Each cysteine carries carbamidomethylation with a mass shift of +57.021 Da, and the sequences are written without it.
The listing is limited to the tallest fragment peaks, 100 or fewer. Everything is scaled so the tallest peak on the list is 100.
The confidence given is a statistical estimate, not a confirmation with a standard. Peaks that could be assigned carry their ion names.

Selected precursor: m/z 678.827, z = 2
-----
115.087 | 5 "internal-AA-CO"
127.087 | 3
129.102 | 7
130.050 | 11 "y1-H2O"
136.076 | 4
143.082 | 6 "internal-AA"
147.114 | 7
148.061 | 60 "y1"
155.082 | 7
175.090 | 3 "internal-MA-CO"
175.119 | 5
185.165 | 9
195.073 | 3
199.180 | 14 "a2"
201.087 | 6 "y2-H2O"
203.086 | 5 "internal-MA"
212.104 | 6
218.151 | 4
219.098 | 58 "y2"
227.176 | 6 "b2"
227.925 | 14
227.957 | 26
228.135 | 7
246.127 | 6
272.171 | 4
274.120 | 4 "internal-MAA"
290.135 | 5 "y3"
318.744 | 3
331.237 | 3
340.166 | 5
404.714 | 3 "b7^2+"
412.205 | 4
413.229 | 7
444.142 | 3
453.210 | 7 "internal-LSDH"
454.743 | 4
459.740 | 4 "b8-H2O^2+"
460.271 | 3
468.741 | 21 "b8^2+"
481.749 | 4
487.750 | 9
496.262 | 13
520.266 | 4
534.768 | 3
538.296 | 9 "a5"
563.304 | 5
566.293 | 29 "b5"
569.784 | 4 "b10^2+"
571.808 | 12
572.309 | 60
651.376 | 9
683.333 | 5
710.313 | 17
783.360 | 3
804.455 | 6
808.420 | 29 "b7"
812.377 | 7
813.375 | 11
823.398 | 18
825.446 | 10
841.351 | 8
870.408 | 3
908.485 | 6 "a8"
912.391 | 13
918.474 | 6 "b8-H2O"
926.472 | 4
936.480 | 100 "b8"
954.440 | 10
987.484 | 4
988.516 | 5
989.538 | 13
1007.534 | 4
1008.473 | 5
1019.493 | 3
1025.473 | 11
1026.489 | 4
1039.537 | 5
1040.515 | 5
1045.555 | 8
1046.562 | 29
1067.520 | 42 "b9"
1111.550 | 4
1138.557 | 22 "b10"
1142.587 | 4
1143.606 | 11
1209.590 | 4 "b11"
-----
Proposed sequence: LLSDHIEQMAAE, high
Mods: none; Theoretical neutral mass: 1355.6391 Da; Intensity explained: 49%; Bond coverage: 7 of 11; Species: Heterocephalus glaber; Precursor neutral mass: 1355.639 Da

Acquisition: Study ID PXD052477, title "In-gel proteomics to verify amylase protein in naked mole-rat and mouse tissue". The study covers Mus musculus and Heterocephalus glaber. The peptides come from proteins digested with trypsin. Instrument: Orbitrap Exploris 480, HCD.